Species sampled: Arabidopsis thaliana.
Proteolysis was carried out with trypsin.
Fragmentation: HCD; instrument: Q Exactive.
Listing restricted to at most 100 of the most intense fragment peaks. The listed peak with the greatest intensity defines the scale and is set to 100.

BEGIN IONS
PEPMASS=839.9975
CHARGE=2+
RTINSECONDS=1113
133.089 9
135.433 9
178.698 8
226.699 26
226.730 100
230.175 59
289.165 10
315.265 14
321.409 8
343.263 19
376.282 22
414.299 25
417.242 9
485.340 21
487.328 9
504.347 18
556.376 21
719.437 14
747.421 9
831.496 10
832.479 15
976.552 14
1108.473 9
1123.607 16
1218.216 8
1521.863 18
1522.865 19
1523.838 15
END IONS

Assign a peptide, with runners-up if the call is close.
1. [+229.1629]-LAAAYQEAQQK[+229.1629] (high)

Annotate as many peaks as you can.
intact tag (230.175); a1 (315.265); b1 (343.263); y1 (376.282); b2 (414.299); b3 (485.340); y2-NH3 (487.328); y2 (504.347); b4 (556.376); b5 (719.437); parent-NH3²⁺ (831.496); y5 (832.479); b7 (976.552); y7 (1123.607)

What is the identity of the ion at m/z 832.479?
m/z 832.479 is identified as y5, representing the last 5 residues (EAQQK), charge 1+.